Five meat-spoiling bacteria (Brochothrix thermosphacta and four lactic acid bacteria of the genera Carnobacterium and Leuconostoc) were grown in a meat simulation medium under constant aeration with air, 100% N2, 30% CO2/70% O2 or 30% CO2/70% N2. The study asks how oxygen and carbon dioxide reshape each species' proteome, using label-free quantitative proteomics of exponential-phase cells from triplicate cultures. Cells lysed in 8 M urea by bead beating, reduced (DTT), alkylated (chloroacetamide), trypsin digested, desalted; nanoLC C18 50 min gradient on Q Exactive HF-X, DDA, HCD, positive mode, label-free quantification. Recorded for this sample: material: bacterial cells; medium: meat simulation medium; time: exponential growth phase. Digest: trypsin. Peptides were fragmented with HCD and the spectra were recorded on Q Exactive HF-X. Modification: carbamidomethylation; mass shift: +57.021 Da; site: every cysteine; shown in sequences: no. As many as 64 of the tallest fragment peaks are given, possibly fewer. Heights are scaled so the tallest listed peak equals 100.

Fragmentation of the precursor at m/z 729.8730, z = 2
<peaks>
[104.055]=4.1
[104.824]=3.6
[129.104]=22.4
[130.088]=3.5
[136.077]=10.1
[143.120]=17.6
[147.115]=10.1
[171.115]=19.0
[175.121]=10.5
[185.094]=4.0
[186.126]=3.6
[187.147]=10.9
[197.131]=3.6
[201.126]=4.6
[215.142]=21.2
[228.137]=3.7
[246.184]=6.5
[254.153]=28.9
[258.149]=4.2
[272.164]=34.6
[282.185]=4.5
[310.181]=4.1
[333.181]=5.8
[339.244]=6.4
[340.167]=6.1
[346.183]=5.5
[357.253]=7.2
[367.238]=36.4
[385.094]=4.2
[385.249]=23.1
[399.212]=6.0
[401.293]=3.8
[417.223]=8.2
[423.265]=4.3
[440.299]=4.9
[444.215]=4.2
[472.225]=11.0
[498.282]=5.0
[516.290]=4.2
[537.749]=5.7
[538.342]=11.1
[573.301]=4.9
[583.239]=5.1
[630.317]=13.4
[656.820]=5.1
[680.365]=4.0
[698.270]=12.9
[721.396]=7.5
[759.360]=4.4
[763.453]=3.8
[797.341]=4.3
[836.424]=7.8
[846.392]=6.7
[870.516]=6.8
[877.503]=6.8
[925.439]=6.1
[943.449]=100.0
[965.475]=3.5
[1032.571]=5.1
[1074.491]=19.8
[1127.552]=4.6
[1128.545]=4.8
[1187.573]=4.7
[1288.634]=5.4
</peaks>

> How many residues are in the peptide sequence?
A total of 14 residues.

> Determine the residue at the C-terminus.
That is lysine (K).

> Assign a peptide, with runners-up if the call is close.
AVTLMPSEGPDDVK
Probability correct: 99%
Not ruled out: none close

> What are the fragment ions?
104.055 is Imm-M, 129.104 is y1-H2O+, 130.088 is y1-NH3+, 143.120 is a2+, 147.115 is y1+, 171.115 is b2+, 185.094 is internal-PS, 187.147 is internal-TL-CO, 197.131 is internal-TL-H2O, 201.126 is internal-VT, 215.142 is internal-TL, 246.184 is y2+, 254.153 is b3-H2O+, 272.164 is b3+, 346.183 is internal-TLM, 357.253 is a4+, 367.238 is b4-H2O+, 385.249 is b4+, 472.225 is y9++, 498.282 is b5-H2O+, 516.290 is b5+, 537.749 is y10++, 573.301 is y5+, 583.239 is internal-PSEGPD, 630.317 is y6+, 759.360 is y7+, 846.392 is y8+, 925.439 is y9-H2O+, 943.449 is y9+, 1074.491 is y10+, 1187.573 is y11+, 1288.634 is y12+

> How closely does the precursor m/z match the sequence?
+16.6 ppm, based on a calculated m/z of 729.8609.

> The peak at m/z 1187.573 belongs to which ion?
m/z 1187.573 corresponds to y11+, i.e. the last 11 residues (LMPSEGPDDVK), charge 1+.

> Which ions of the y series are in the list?
y1, y2, y5, y6, y7, y8, y9, y10, y11 and y12.

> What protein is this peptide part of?
PTS system mannose-specific EIIAB component (RAK27_14615, A0AAW9JTM5, Carnobacterium maltaromaticum), residues 32 to 45.